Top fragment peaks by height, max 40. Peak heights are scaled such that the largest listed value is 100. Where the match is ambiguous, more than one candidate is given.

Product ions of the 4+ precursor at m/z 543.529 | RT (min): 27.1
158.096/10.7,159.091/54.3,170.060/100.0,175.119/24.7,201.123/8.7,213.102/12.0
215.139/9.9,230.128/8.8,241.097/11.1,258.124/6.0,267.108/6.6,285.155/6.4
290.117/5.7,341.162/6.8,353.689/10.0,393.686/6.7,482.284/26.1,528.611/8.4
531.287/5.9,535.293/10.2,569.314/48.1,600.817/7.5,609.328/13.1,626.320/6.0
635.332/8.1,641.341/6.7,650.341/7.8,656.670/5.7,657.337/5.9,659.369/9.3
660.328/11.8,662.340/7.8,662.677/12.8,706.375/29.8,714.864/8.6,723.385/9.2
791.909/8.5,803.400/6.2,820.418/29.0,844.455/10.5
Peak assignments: 175.119 y1+ | 482.284 y4+ | 569.314 y5+ | 706.375 y6+ | 353.689 y6++ | 820.418 y7+ | 609.328 y11++ | 723.385 y13++ | 791.909 y14++ | 662.340 y18+++ | 258.124 b2+ | 803.400 y7-NH3+ | 600.817 y11-NH3++ | 650.341 y12-NH3++ | 714.864 y13-NH3++ | 230.128 a2+ | 267.108 int HE | 285.155 int GLN | 290.117 int AAM[Oxidation] | 159.091 imm W | 662.677 y18+++ M+1
Proposed sequence: WAAM[Oxidation]LHEVGLNINHSGLHR
Estimated probability: 99%
Molecular formula: C95H147N31O26S
Calculated mass: 2170.0854 Da
Backbone bonds with an ion: 10 of 18

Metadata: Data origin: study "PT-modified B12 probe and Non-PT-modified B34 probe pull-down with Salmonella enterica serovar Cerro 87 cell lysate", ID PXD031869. Sample species: Salmonella enterica subsp. enterica serovar Cerro. Recorded for this sample: strain: Cerro 87; material: cell lysate pull-down; medium: LB; treatment: PT-modified DNA probe B12 pull-down. The peptides come from proteins digested with trypsin. Analysis was carried out on Q Exactive.